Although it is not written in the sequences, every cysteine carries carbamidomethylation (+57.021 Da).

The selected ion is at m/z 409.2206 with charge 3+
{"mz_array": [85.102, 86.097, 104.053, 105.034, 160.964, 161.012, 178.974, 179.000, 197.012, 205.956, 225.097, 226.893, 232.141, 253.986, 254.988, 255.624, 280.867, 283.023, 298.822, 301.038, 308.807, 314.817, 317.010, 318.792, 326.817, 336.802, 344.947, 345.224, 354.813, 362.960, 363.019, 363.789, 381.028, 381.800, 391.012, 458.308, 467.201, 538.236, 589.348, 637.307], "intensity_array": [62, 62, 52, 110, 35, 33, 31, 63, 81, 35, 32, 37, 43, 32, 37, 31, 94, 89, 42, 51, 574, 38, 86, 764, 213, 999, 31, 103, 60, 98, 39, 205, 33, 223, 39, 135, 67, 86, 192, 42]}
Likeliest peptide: SHNQAVMLLGR
Estimated confidence: 99%
Other possibilities: none
PTMs: none; Elemental formula: C51H88N18O15S; Calculated monoisotopic mass: 1224.6397 Da; Cleavages seen: 7 of 10; Neutral mass: 1224.640 Da; Order not shown by the fragments: S1-H2, N3-Q4, G10-R11
Fragment matches:
imm(L/I) 86.10
imm(M) 104.05
b2 225.10
y2 232.14
y3 345.22
y4 458.31
b4 467.20
b5 538.24
y5 589.35
b6 637.31

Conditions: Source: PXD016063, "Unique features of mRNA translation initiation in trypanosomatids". The study's record names Leishmania tarentolae and Trypanosoma cruzi strain CL Brener. Enzymatic digestion was performed using trypsin. Tandem mass spectra were obtained on Q Exactive.